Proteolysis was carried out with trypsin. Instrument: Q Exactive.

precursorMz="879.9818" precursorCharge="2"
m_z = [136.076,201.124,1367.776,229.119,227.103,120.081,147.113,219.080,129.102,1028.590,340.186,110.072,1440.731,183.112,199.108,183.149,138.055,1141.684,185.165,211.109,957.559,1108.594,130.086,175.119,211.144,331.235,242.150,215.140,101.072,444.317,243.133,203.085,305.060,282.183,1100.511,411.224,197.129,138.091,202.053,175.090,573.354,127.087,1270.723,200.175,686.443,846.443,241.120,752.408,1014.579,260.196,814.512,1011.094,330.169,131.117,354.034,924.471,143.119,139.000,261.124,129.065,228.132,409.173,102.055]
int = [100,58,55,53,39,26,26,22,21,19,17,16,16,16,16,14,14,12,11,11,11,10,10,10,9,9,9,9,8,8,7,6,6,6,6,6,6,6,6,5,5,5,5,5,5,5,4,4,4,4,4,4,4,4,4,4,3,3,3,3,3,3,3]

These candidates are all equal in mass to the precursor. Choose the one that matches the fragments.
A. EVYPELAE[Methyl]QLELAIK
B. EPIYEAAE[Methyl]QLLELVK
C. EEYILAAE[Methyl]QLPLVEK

Final answer: A, EVYPELAE[Methyl]QLELAIK. Matching b and y ions: 13 for A, 3 for B and 1 for C.

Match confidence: 0.90
Explained peaks:
101.072 immonium Q
102.055 a1
129.102 y1-H2O
130.086 y1-NH3
136.076 immonium Y
147.113 y1
199.108 internal PE-CO
201.124 a2
211.109 b2-H2O
215.140 internal EL-CO
227.103 internal PE
229.119 b2
242.150 internal QL
243.133 internal EL
260.196 y2
261.124 internal YP
331.235 y3
340.186 internal PEL
411.224 internal PELA
444.317 y4
573.354 y5
686.443 y6
814.512 y7
957.559 y8
1028.590 y9
1141.684 y10
1270.723 y11
1367.776 y12